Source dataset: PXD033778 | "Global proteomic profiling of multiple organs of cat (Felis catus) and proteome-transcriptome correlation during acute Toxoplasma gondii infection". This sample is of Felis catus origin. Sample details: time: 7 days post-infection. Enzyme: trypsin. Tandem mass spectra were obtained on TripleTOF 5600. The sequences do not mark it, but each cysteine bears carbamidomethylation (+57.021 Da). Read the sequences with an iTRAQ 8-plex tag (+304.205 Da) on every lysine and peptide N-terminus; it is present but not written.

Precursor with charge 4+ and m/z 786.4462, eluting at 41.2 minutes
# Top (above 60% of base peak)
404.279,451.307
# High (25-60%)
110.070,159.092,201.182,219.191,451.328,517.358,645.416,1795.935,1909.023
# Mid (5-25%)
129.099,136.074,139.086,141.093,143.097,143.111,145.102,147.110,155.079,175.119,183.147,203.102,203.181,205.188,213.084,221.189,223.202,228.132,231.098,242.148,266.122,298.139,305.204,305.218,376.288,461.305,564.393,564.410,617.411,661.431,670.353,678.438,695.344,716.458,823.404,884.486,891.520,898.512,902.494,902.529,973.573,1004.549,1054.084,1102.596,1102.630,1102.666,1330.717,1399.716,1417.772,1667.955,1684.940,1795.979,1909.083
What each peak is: 451.307 y1, 564.410 y2, 678.438 y3, 404.279 b1, 517.358 b2, 645.416 b3, 902.529 b5, 973.573 b6, 1102.596 b7, 1330.717 b9, 1417.772 b10, 1795.935 b13, 1909.023 b14, 1004.549 b15^2, 1054.084 b16^2, 661.431 y3-NH3, 891.520 y5-NH3, 1795.979 y14-NH3, 898.512 y14-NH3^2, 1399.716 b10-H2O, 376.288 a1, 228.132 internal VGA, 110.070 immonium H
Proposed sequence: VLQQEAEIDSIHQLVVGATENIK
ID confidence: 0.99
Alternative assignments: none close
Chemical formula: C124[13C]14H232N36[15N]2O44
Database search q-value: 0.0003
Taxon: Felis catus
Observed mass: 3141.756 Da